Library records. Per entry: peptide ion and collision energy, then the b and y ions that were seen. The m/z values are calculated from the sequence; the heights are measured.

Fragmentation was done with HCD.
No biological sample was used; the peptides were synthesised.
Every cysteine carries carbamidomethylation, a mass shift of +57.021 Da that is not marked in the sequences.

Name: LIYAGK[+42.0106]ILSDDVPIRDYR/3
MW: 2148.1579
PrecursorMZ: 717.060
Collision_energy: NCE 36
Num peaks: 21
175.119 110 y1
227.175 290 b2
338.182 999 y2
390.239 60 b3
410.227 50 y6++
453.209 40 y3
459.761 290 y7++
517.275 170 y8++
574.788 10 y9++
618.304 60 y10++
674.846 180 y11++
688.403 20 b6
731.388 120 y12++
816.441 70 y13++
819.447 70 y6
844.952 290 y14++
880.471 210 y15++
918.516 100 y7
962.002 250 y16++
1018.544 10 y17++
1033.542 60 y8

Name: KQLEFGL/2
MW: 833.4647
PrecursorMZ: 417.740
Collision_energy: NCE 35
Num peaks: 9
132.102 999 y1
189.123 819 y2
250.147 30 b4++
257.161 120 b2
336.192 80 y3
370.245 150 b3
499.287 270 b4
646.356 60 b5
703.377 90 b6

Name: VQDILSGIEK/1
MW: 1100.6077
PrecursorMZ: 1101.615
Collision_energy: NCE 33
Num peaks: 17
147.113 60 y1
228.134 220 b2
276.155 150 y2
343.161 999 b3
389.239 70 y3
446.261 549 y4
456.245 480 b4
533.293 879 y5
569.329 120 b5
646.377 490 y6
656.361 50 b6
713.383 260 b7
759.461 250 y7
826.467 120 b8
874.488 200 y8
955.509 50 b9
1002.547 50 y9

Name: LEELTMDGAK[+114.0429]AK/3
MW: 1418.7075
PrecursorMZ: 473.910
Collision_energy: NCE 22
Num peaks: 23
147.113 120 y1
218.150 200 y2
243.134 609 b2
266.166 70 y4++
294.677 250 y5++
352.190 270 y6++
372.177 240 b3
417.711 150 y7++
460.288 529 y3
468.234 390 y8++
485.261 180 b4
524.776 70 y9++
531.325 210 y4
586.308 420 b5
588.346 669 y5
589.298 360 y10++
653.819 470 y11++
703.373 999 y6
717.349 100 b6
834.414 190 y7
889.397 90 b8
935.461 140 y8
960.434 50 b9

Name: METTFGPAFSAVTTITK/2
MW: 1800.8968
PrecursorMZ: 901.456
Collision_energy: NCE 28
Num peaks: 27
147.113 30 y1
248.160 100 y2
261.090 280 b2
361.245 50 y3
362.138 140 b3
462.292 60 y4
463.186 80 b4
563.340 160 y5
568.322 100 y11++
596.832 30 y12++
610.254 60 b5
662.408 50 y6
667.276 50 b6
670.366 70 y13++
720.890 40 y14++
733.445 90 y7
771.414 70 y15++
820.477 260 y8
835.365 20 b8
967.546 160 y9
982.434 20 b9
1038.583 50 y10
1135.636 689 y11
1192.657 999 y12
1339.726 260 y13
1440.773 80 y14
1541.821 30 y15